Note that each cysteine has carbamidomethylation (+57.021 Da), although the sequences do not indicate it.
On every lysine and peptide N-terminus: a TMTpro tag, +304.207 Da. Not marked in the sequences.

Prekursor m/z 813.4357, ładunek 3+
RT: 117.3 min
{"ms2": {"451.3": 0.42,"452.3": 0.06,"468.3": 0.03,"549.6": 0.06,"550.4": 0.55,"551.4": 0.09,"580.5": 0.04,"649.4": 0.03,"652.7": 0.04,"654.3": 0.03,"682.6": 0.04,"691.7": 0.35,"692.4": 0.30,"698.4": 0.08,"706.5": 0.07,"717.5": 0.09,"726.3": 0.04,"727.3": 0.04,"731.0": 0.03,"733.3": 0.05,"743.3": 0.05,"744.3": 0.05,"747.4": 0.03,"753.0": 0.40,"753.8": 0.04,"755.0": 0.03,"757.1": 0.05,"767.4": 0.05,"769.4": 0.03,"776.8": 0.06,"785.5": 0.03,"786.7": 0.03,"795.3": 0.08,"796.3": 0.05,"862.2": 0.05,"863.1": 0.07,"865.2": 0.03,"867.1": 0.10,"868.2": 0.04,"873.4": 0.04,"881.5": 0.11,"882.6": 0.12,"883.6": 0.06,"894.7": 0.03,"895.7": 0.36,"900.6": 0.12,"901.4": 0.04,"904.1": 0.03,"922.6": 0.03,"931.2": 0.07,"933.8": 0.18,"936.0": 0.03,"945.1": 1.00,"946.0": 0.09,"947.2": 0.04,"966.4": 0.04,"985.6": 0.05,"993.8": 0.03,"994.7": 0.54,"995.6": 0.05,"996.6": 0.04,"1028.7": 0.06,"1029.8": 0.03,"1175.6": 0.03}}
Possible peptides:
* YWLTCFEEALDGVVK (confident)
Calculated mass: 2437.2849 Da; Error: +0.2 ppm; Intensity explained: 55%; Protein: 4'-phosphopantetheine phosphatase (PANK4, Q9NVE7); Protein's organism: Homo sapiens; Precursor neutral mass: 2437.285 Da; Order not fixed by the main ion series: T4-F6, L10-D11
Interpreted peaks: {"451.3": "y1+", "452.3": "y1+ 13C", "468.3": "b1+", "550.4": "y2+", "551.4": "y2+ 13C", "649.4": "y3+", "654.3": "b2+", "706.5": "y4+", "717.5": "b8++", "753.0": "b9++", "767.4": "b3+", "867.1": "b11++", "895.7": "b12++", "945.1": "b13++", "994.7": "b14++", "1175.6": "b6+"}

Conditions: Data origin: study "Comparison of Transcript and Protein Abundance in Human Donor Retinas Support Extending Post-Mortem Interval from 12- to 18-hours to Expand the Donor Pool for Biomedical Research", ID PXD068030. organism=Homo sapiens. Retina punches were lysed in SDS/TEAB by bead beating and sonication, then S-Trap trypsin digested and TMTpro 16-plex labelled. The mixture was split into 20 online high-pH fractions, then run on low-pH 140-min RP LC on an Orbitrap Eclipse with SPS-MS3. The sample: material: retina (macular punch inferior to fovea); mixed in multiplex: post-mortem interval 12 h and 18 h, 7 donors; fraction: high pH fraction 32% acetonitrile. Enzymatic digestion was performed using trypsin. Instrument: Orbitrap Eclipse; fragmentation: CID. Fragments were measured at unit resolution, so match them within 0.5 m/z.